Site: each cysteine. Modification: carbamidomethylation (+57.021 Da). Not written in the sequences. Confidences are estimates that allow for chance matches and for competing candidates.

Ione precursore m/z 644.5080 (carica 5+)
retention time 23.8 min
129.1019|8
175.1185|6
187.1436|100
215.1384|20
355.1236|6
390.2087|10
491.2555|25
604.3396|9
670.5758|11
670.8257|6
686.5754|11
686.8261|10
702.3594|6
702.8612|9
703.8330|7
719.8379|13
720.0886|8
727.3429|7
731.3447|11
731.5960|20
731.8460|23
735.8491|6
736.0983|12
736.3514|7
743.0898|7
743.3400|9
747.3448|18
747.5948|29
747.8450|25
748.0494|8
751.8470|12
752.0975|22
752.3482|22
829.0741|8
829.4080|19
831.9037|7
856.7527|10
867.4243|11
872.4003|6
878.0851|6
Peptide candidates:
1. TLEDQM[Oxidation]NEHRSKAEETQRSVNDLTSQR: 90%
Modified residues: oxidation on M6
Molecular formula: C127H212N44O52S
Calculated mass: 3217.5018 Da
Precursor mass error: +0.6 ppm
Share of listed intensity explained: 45%
Cleavages seen: 12 of 26
Source protein: Myosin-7 (MYH7, P12883)
Residues: 1251-1277
Taxon: Homo sapiens
Measured neutral mass: 3217.504 Da
Explained peaks: 175.12 y1; 390.21 y3; 491.26 y4; 604.34 y5; 702.86 y12++; 831.90 y14++; 867.42 y15++; 702.36 y18+++; 748.05 y19+++; 829.07 y21+++; 878.09 y22+++; 215.14 b2; 743.34 b12++; 872.40 b22+++; 187.14 a2; 829.41 y21+++ isotope

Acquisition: Organism(s): Homo sapiens. Experimental condition: clinical group: histologically normal; time: fetal; material: heart; extract: basic reversed-phase peptide fractionation; method: basic reversed-phase fractionation, LTQ Orbitrap Elite; fraction: 21. Proteolysis was carried out with trypsin. How were the ions fragmented? By HCD.